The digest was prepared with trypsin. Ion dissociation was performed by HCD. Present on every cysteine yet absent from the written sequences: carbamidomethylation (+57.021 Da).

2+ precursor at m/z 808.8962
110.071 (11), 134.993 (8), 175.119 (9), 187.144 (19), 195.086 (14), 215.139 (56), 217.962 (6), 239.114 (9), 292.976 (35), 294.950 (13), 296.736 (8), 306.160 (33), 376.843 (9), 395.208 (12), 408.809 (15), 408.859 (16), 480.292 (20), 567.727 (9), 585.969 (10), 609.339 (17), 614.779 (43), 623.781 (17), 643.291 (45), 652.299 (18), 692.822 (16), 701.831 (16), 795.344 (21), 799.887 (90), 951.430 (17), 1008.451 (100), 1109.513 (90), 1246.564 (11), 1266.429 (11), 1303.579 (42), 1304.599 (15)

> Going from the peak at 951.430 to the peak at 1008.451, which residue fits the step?
The spacing comes out at 57.021. That corresponds to glycine (G), residue mass 57.021.

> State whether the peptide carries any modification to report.
Yes. Mods: deamidation on Q13.

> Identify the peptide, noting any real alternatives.
TLVGHTGGVWSSQ(deam)MR
Confidence in the match: 99%

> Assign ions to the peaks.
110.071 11 Imm-H
134.993 8 n/a
175.119 9 y1
187.144 19 a2
195.086 14 internal GH
215.139 56 b2
217.962 6 n/a
239.114 9 internal HT
292.976 35 n/a
294.950 13 n/a
296.736 8 n/a
306.160 33 y2
376.843 9 n/a
395.208 12 n/a
408.809 15 n/a
408.859 16 n/a
480.292 20 n/a
567.727 9 n/a
585.969 10 n/a
609.339 17 b6
614.779 43 y11-H2O++
623.781 17 y11++
643.291 45 y12-H2O++
652.299 18 y12++
692.822 16 y13-H2O++
701.831 16 y13++
795.344 21 y6
799.887 90 precursor-H2O++
951.430 17 y8
1008.451 100 y9
1109.513 90 y10
1246.564 11 y11
1266.429 11 n/a
1303.579 42 y12
1304.599 15 n/a

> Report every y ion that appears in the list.
y1, y2, y6, y8, y9, y10, y11, y12 and y13.